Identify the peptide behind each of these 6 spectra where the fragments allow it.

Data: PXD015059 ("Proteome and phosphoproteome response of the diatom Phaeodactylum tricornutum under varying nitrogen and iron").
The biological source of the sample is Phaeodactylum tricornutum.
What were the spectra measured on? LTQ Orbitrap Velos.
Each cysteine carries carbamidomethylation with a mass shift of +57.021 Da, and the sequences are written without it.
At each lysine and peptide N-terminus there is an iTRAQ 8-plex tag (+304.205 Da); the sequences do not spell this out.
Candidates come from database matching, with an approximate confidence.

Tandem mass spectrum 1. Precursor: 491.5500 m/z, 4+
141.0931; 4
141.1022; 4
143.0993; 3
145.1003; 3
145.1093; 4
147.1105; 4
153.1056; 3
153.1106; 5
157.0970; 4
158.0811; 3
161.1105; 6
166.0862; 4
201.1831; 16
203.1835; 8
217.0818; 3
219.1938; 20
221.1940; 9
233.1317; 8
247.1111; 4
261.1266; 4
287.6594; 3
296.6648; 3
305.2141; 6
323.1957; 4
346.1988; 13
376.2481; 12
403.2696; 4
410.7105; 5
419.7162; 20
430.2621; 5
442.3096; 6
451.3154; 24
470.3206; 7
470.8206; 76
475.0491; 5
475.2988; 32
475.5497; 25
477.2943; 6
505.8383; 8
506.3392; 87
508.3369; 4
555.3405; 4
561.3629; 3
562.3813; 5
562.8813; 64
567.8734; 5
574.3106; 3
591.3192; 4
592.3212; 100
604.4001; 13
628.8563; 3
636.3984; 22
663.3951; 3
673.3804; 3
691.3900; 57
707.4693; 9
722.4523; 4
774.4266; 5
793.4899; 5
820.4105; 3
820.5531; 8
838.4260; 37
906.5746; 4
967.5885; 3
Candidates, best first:
  ATDVM(+15.99)LAGKK selected as M+1, probability 0.99
Calculated mass: 1961.1748 Da | Bonds covered: 9 of 9
Peak labels:
| m/z | ion |
|---|---|
| 451.3154 | y1 |
| 442.3096 | y2++ |
| 470.8206 | y3++ |
| 506.3392 | y4++ |
| 562.8813 | y5++ |
| 636.3984 | y6++ |
| 376.2481 | b1 |
| 477.2943 | b2 |
| 592.3212 | b3 |
| 691.3900 | b4 |
| 838.4260 | b5 |
| 604.4001 | y6-CH4SO++ |
| 574.3106 | b3-H2O |
| 673.3804 | b4-H2O |
| 774.4266 | b5-CH4SO |
| 820.4105 | b5-H2O |
| 663.3951 | a4 |
| 475.2988 | prec-CH4SO++++ |
| 217.0818 | int. TD |
| 233.1317 | int. M(+15.99)L-CO |
| 247.1111 | int. VM(+15.99) |
| 261.1266 | int. M(+15.99)L |
| 561.3629 | int. AGK |
| 305.2141 | whole tag |
| 475.5497 | prec-CH4SO++++ 13C |

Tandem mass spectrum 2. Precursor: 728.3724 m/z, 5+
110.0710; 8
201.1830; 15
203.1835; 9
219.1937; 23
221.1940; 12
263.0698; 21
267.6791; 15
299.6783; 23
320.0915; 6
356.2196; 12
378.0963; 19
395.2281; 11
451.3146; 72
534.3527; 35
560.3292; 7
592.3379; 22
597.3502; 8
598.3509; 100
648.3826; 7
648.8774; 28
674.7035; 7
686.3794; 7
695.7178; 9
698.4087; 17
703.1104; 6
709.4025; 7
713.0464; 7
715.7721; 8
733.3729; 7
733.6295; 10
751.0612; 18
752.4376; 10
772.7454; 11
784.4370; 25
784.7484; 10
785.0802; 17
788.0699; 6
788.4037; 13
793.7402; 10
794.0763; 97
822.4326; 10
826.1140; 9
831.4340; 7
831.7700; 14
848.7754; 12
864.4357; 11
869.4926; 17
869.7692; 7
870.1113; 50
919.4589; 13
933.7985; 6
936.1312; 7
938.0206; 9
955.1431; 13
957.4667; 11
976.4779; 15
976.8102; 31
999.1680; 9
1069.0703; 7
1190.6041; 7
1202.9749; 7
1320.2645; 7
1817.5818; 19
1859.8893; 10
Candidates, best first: unknown

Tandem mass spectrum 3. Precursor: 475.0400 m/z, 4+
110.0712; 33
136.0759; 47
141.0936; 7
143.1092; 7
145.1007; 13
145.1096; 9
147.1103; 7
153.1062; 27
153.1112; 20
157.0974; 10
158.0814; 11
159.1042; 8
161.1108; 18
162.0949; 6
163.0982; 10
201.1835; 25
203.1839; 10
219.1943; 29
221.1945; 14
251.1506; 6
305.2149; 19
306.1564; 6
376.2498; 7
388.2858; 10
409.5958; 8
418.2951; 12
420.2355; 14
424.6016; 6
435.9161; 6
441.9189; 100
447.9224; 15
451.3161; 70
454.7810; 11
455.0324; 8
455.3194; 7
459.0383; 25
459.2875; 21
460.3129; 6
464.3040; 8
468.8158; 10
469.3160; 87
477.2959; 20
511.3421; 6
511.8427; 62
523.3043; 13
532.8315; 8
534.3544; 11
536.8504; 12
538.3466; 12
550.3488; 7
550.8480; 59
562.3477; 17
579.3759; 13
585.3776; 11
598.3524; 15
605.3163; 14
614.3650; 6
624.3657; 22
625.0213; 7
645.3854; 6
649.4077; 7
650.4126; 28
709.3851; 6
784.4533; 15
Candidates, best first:
  LSKYM(+15.99)AQK, probability 0.99
Calculated mass: 1896.1271 Da | Bonds covered: 6 of 7
Peak labels:
| m/z | ion |
|---|---|
| 451.3161 | y1 |
| 579.3759 | y2 |
| 650.4126 | y3 |
| 418.2951 | b1 |
| 469.3160 | b3++ |
| 550.8480 | b4++ |
| 624.3657 | b5++ |
| 562.3477 | y2-NH3 |
| 460.3129 | b3-H2O++ |
| 459.0383 | prec-CH4SO++++ |
| 136.0759 | immonium Y |
| 305.2149 | whole tag |
| 459.2875 | prec-CH4SO++++ 13C |

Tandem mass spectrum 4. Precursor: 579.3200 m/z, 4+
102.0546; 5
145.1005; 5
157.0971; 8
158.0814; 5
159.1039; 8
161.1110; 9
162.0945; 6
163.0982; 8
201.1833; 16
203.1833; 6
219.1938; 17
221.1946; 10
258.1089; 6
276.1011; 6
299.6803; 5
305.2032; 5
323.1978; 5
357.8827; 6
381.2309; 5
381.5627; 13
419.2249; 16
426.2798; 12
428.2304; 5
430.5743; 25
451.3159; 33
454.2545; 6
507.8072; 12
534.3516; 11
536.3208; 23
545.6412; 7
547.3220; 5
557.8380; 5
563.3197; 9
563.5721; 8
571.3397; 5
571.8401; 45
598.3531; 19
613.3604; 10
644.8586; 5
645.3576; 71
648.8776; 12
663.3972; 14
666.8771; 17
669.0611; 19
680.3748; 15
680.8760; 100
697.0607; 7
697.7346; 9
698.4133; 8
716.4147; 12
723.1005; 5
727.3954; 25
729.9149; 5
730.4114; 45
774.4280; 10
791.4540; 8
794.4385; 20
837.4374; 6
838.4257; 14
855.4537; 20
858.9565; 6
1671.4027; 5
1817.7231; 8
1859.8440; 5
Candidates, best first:
  NKYGAM(+15.99)AVQEM(+15.99)K, probability 0.99
Calculated mass: 2313.2589 Da | Bonds covered: 10 of 11
Peak labels:
| m/z | ion |
|---|---|
| 451.3159 | y1 |
| 598.3531 | y2 |
| 299.6803 | y2++ |
| 727.3954 | y3 |
| 855.4537 | y4 |
| 428.2304 | y4++ |
| 426.2798 | b2++ |
| 507.8072 | b3++ |
| 536.3208 | b4++ |
| 571.8401 | b5++ |
| 645.3576 | b6++ |
| 680.8760 | b7++ |
| 730.4114 | b8++ |
| 794.4385 | b9++ |
| 858.9565 | b10++ |
| 534.3516 | y2-CH4SO |
| 663.3972 | y3-CH4SO |
| 791.4540 | y4-CH4SO |
| 837.4374 | y4-H2O |
| 838.4257 | y4-NH3 |
| 419.2249 | y4-H2O++ |
| 563.3197 | b5-NH3++ |
| 258.1089 | int. QE |
| 276.1011 | int. GAM(+15.99) |
| 102.0546 | immonium E |

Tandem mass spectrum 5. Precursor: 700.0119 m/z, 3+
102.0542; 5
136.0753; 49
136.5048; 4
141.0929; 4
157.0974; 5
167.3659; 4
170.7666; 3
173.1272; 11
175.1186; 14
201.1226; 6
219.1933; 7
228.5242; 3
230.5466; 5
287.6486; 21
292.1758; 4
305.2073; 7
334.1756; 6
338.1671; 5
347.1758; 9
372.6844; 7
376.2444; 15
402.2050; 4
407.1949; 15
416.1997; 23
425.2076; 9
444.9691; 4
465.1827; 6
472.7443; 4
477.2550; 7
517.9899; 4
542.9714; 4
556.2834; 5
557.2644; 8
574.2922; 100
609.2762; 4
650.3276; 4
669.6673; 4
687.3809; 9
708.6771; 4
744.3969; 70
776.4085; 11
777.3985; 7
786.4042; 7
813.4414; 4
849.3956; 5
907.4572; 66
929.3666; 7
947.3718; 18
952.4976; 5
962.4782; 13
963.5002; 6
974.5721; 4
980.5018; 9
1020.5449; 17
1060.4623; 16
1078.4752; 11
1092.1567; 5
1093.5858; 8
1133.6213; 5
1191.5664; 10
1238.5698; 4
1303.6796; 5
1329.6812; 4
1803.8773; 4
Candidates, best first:
  ATS(+79.97)M(+15.99)SSLLYGLPSQSR, probability 0.75
  AT(+79.97)SM(+15.99)SSLLYGLPSQSR, probability 0.15
  ATSM(+15.99)S(+79.97)SLLYGLPSQSR, probability 0.10
Same sequence; the site is what is uncertain.
Peak labels under the best match:
| m/z | ion |
|---|---|
| 175.1186 | y1 |
| 574.2922 | y5 |
| 287.6486 | y5++ |
| 687.3809 | y6 |
| 744.3969 | y7 |
| 907.4572 | y8 |
| 1020.5449 | y9 |
| 1133.6213 | y10 |
| 376.2444 | b1 |
| 1078.4752 | b7 |
| 1191.5664 | b8 |
| 556.2834 | y5-H2O |
| 557.2644 | y5-NH3 |
| 947.3718 | b6-H2O |
| 980.5018 | b7-H3PO4 |
| 1060.4623 | b7-H2O |
| 1093.5858 | b8-H3PO4 |
| 173.1272 | int. SL-CO |
| 201.1226 | int. SL |
| 334.1756 | int. LYG |
| 136.0753 | immonium Y |
| 305.2073 | whole tag |

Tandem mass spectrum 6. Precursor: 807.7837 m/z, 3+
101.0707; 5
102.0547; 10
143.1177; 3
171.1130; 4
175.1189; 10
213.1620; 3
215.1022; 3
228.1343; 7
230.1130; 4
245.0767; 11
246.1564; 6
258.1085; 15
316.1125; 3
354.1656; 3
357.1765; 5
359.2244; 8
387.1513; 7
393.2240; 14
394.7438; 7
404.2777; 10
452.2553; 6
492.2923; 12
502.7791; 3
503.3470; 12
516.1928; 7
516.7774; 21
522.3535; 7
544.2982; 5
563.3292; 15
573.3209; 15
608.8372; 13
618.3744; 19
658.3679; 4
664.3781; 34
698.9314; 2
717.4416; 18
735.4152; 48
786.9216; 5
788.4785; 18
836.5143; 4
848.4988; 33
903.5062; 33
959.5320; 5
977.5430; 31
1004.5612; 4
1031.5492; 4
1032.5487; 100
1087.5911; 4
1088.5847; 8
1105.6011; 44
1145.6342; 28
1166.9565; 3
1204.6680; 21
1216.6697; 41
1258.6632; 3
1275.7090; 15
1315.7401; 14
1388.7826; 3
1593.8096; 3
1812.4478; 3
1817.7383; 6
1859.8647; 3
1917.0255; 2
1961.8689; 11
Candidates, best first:
  VVDVADEIAVQELATAVFAR selected as M+1, probability 0.99
Calculated mass: 2419.3265 Da | Bonds covered: 19 of 19
Peak labels:
| m/z | ion |
|---|---|
| 175.1189 | y1 |
| 246.1564 | y2 |
| 393.2240 | y3 |
| 492.2923 | y4 |
| 563.3292 | y5 |
| 664.3781 | y6 |
| 735.4152 | y7 |
| 848.4988 | y8 |
| 977.5430 | y9 |
| 1105.6011 | y10 |
| 1204.6680 | y11 |
| 1275.7090 | y12 |
| 1388.7826 | y13 |
| 404.2777 | b1 |
| 503.3470 | b2 |
| 618.3744 | b3 |
| 717.4416 | b4 |
| 788.4785 | b5 |
| 903.5062 | b6 |
| 1032.5487 | b7 |
| 1145.6342 | b8 |
| 1216.6697 | b9 |
| 1315.7401 | b10 |
| 1087.5911 | y10-H2O |
| 1088.5847 | y10-NH3 |
| 544.2982 | y10-H2O++ |
| 1258.6632 | y12-NH3 |
| 1004.5612 | a7 |
| 143.1177 | int. VA-CO |
| 171.1130 | int. VA |
| 215.1022 | int. VD |
| 228.1343 | int. VQ |
| 230.1130 | int. QE-CO |
| 245.0767 | int. DE |
| 258.1085 | int. QE |
| 316.1125 | int. ADE |
| 357.1765 | int. VQE |
| 101.0707 | immonium Q |
| 102.0547 | immonium E |